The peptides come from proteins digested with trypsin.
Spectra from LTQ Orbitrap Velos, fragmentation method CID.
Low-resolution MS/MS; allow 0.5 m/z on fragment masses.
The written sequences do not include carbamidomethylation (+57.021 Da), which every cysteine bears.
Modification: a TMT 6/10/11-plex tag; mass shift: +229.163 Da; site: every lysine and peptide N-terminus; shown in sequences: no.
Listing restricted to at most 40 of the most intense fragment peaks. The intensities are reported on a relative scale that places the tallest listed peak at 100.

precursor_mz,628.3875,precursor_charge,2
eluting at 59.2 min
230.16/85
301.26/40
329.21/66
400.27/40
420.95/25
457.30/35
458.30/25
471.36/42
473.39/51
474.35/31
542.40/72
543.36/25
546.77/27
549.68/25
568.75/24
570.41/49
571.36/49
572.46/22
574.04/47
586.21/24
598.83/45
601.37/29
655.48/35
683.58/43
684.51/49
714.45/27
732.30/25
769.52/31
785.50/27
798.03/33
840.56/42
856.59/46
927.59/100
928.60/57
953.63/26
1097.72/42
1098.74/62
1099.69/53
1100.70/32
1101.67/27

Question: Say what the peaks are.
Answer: 601.37 -> y(5), 714.45 -> y(6), 785.50 -> y(7), 856.59 -> y(8), 927.59 -> y(9), 329.21 -> b(1), 400.27 -> b(2), 471.36 -> b(3), 542.40 -> b(4), 655.48 -> b(5), 769.52 -> b(6), 840.56 -> b(7), 953.63 -> b(8), 301.26 -> a(1), 543.36 -> b(4) iso1, 928.60 -> y(9) iso1

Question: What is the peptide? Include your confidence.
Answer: VAAALNALQR (prob. 0.99)

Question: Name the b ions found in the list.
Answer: b1, b2, b3, b4, b5, b6, b7 and b8.

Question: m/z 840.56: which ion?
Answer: m/z 840.56 is due to b(7), that is, the first 7 residues (VAAALNA), charge 1+.

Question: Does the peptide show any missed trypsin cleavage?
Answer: There are none.

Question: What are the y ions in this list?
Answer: y5, y6, y7, y8 and y9.